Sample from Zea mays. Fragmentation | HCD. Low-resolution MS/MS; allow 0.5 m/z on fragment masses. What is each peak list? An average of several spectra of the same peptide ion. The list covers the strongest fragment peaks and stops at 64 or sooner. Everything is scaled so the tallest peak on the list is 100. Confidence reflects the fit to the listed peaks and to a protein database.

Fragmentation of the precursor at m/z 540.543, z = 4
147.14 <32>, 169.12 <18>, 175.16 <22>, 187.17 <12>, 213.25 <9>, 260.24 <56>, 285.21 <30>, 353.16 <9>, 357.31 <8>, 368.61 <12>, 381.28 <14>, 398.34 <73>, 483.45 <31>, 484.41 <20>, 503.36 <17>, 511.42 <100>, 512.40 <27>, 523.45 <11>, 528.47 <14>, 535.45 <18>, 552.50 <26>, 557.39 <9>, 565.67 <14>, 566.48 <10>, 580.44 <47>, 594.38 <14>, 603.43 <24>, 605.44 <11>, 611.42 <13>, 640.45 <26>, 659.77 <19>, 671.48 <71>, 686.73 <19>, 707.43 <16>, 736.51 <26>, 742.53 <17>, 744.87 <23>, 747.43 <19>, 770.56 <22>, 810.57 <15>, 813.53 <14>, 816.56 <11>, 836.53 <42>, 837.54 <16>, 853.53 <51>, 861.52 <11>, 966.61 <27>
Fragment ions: 147.14 (y_1), 260.24 (y_2), 503.36 (y_4), 640.45 (y_5), 853.53 (y_7), 966.61 (y_8), 552.50 (y_9^2), 744.87 (y_13^2), 285.21 (b_2), 398.34 (b_3), 511.42 (b_4), 671.48 (b_5), 770.56 (b_6), 357.31 (y_3-H2O), 836.53 (y_7-NH3), 381.28 (b_3-NH3), 483.45 (a_4), 742.53 (a_6), 813.53 (a_7), 512.40 (b_4 isotope), 837.54 (y_7-NH3 isotope)
Likeliest peptide: RQLLC(cam)VANTHINVHQDLK, 0.99
Formula: C92H155N31O27S; Explained intensity: 63%